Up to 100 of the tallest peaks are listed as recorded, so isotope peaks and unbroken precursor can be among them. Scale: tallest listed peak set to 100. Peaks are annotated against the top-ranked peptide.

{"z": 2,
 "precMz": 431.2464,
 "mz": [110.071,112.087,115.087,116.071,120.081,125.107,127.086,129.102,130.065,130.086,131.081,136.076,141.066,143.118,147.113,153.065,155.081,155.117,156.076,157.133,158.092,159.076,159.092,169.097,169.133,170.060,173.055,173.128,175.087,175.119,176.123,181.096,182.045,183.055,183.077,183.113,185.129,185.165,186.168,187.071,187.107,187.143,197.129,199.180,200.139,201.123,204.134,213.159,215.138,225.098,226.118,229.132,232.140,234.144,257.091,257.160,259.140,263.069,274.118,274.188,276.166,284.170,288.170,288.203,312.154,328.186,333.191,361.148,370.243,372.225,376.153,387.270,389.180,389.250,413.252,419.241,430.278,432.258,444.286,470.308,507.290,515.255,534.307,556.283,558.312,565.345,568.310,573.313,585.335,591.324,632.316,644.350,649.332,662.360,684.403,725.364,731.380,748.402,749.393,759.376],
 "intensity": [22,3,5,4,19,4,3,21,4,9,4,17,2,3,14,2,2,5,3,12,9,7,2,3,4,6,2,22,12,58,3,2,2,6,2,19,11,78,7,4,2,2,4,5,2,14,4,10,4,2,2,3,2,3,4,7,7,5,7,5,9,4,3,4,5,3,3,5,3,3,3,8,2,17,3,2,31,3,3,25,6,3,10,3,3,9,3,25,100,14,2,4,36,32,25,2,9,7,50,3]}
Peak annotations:
- 175.119: y1+
- 274.188: y2+
- 387.270: y3+
- 534.307: y4+
- 649.332: y5+
- 748.402: y6+
- 213.159: b2+
- 328.186: b3+
- 158.092: y1-NH3+
- 257.160: y2-NH3+
- 370.243: y3-NH3+
- 470.308: y4-CH4SO+
- 585.335: y5-CH4SO+
- 684.403: y6-CH4SO+
- 731.380: y6-NH3+
- 185.165: a2+
- 376.153: internal DM[Oxidation]L
- 112.087: immonium R-NH3
- 176.123: y1+ isotope
- 186.168: a2+ isotope
Potential peptides:
1) LVDM[Oxidation]LVR (65%)
2) IVDM[Oxidation]LVR (35%)
Mass alone cannot separate the I and L versions.

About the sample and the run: Species listed for the study: Spodoptera frugiperda and Trichoplusia ni. Recorded for this sample: strain: Sf21; material: cells; extract: tryptic peptides, high pH reversed-phase prefractionated; method: MaxQuant Andromeda peak list, HCD FTMS. The digesting enzyme was trypsin. Processing: isotope clusters collapsed and converted to charge 1; other peaks left as measured.